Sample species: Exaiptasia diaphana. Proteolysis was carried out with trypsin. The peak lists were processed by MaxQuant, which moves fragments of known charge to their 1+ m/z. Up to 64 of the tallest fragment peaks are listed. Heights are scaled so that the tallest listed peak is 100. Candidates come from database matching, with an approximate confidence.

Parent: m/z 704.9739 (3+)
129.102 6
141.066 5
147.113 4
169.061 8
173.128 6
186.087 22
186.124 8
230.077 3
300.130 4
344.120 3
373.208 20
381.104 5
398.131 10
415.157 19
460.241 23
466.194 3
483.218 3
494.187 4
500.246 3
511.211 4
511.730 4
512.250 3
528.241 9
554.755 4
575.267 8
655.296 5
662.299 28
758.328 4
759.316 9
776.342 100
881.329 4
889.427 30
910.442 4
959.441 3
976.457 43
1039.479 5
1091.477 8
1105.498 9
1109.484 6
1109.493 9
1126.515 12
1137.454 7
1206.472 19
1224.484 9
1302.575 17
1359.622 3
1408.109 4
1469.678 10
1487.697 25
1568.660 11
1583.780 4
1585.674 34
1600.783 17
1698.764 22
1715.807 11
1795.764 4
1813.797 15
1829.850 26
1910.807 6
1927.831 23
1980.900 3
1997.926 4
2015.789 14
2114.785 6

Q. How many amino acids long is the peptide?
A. The peptide has 19 residues.

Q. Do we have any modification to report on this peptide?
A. Yes, as follows: phosphorylation on S8.

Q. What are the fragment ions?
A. 147.113 [y1 +K]; 373.208 [y3 +PE]; 460.241 [y4 +S]; 575.267 [y5 +D]; 662.299 [y6 +S]; 776.342 [y7 +N]; 889.427 [y8 +I]; 976.457 [y9 +S]; 1105.498 [y10 +E]; 1585.674 [y14]; 1698.764 [y15 +I]; 1813.797 [y16 +D]; 1927.831 [y17 +N]; 186.087 [b2 +AN]; 300.130 [b3 +N]; 415.157 [b4 +D]; 528.241 [b5 +I]; 1137.454 [b10]; 1224.484 [b11 +S]; 129.102 [y1-H2O]; 758.328 [y7-H2O]; 759.316 [y7-NH3]; 1302.575 [y12-H3PO4]; 1487.697 [y14-H3PO4]; 1568.660 [y14-NH3]; 1600.783 [y15-H3PO4]; 1715.807 [y16-H3PO4]; 1795.764 [y16-H2O]; 1829.850 [y17-H3PO4]; 1910.807 [y17-NH3]; 169.061 [b2-NH3]; 398.131 [b4-NH3]; 511.211 [b5-NH3]; 910.442 [b9-H3PO4]; 1039.479 [b10-H3PO4]; 1126.515 [b11-H3PO4]; 1206.472 [b11-H2O]; 500.246 [a5]; 186.124 [internal GK]; 230.077 [internal ND]; 344.120 [internal NND]

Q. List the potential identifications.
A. ANNDIGKS[+79.9663]QESINSDSPEK (confidence 0.99)

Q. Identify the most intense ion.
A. Assignment for m/z 776.342: y7, i.e. the last 7 residues (NSDSPEK), charge 1+.

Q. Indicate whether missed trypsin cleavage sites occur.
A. 1, on the C-terminal side of K7.

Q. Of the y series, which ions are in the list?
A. y1, y3, y4, y5, y6, y7, y8, y9, y10, y14, y15, y16 and y17.

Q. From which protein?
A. Kinectin-like (A0A913YVC4), residues 986 to 1004.